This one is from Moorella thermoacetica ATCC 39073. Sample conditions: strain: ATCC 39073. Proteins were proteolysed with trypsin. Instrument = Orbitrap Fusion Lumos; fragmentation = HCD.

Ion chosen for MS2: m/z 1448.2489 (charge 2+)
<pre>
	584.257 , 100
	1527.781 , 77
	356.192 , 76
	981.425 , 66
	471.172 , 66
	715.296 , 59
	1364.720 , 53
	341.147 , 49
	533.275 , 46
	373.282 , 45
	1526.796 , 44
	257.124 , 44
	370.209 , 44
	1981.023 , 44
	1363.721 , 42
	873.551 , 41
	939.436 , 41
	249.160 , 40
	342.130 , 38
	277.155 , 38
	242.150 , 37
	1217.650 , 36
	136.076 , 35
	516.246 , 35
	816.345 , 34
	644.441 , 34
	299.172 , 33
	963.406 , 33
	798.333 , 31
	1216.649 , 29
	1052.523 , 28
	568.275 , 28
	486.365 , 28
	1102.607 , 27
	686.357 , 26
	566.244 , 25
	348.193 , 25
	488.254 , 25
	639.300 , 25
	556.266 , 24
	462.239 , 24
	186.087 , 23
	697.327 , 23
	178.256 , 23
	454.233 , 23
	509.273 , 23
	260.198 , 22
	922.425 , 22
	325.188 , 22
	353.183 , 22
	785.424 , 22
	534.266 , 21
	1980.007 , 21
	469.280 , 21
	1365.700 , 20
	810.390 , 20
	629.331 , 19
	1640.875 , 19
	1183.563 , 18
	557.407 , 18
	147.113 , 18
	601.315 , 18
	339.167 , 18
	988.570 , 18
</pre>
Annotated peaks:
147.11: y1
260.20: y2
373.28: y3
486.37: y4
557.41: y5
644.44: y6
873.55: y8
988.57: y9
1102.61: y10
1216.65: y11
1363.72: y12
1526.80: y13
1980.01: y17
1217.65: y22^2+
277.16: b2
348.19: b3
462.24: b4
533.28: b5
516.25: b5-17
629.33: b6-17
686.36: b7-17
785.42: b8-17
249.16: a2
242.15: internal-ALG
257.12: internal-ANA
299.17: internal-LAN
341.15: internal-NPE
356.19: internal-NALG
370.21: internal-LANA
454.23: internal-PENI
136.08: Imm-Y
1364.72: y12 iso1
1981.02: y17 iso1
Ranked matches: {"YLANALGVNPENIYFNNDTQSAILLK": "99%"}
Elemental formula: C131H203N33O41
Monoisotopic mass: 2894.4814 Da
Precursor error: +0.6 ppm
Bonds covered: 17 of 25
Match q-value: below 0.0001
Species: Moorella thermoacetica
Precursor neutral mass: 2894.483 Da
Order not fixed by the main ion series: Y1-L2, L6-N9, P10-I13, T19-Q20